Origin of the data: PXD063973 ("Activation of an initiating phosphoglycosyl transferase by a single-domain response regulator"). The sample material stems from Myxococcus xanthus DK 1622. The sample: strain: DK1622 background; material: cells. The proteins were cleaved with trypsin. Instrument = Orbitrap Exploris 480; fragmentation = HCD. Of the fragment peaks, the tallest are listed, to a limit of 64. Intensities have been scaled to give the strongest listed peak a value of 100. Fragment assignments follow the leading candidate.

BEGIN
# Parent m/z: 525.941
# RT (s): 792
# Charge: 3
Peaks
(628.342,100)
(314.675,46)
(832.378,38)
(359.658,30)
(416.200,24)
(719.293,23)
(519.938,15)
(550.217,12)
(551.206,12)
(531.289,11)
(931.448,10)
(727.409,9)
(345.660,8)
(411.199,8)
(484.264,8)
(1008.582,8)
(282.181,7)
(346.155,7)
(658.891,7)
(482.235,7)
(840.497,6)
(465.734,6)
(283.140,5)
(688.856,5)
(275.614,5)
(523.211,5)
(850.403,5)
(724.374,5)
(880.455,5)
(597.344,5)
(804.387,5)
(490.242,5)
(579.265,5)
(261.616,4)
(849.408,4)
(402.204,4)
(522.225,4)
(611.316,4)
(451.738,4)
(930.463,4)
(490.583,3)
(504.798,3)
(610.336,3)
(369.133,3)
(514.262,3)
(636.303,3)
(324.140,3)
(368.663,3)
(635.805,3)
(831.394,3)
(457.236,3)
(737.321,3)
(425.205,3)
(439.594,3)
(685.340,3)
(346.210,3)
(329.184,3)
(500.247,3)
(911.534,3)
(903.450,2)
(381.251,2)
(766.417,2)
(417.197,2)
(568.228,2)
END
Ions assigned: b5-H2O++ at 275.61 | int PAL at 282.18 | int PGQ at 283.14 | y6++ at 314.68 | b6-H2O++ at 324.14 | y3-NH3 at 329.18 | y3 at 346.21 | b7-H2O++ at 359.66 | b7++ at 368.66 | int AC[+57.0215]H at 369.13 | int PALV at 381.25 | int PGQQ at 411.20 | b8-H2O++ at 416.20 | b8++ at 425.21 | y4-NH3 at 457.24 | b9-H2O++ at 465.73 | int PGQQA at 482.24 | y10++ at 504.80 | y5-NH3 at 514.26 | p-H2O+++ at 519.94 | y5 at 531.29 | b5-H2O at 550.22 | b5-NH3 at 551.21 | b5 at 568.23 | y6-NH3 at 611.32 | y6 at 628.34 | y13++ at 688.86 | b7-NH3 at 719.29 | y14++ at 724.37 | y7 at 727.41 | b8-H2O at 831.39 | b8-NH3 at 832.38 | y8 at 840.50 | b8 at 849.41 | y9 at 911.53 | b9-H2O at 930.46 | b9-NH3 at 931.45 | y10 at 1008.58
Interpretation: QAAC[+57.0215]HPALVPGQQAK
ID confidence: 99%
PTMs: carbamidomethylation on C4; Formula: C67H110N22O20S; Calculated mass: 1574.7987 Da; Matched intensity: 80%; Source protein: SNF2/helicase domain protein (MXAN_2258, Q1DA44); Species: Myxococcus xanthus; Measured neutral mass: 1574.801 Da; Residues whose order the peaks leave open: A3-H5, G11-Q12, Q13-K15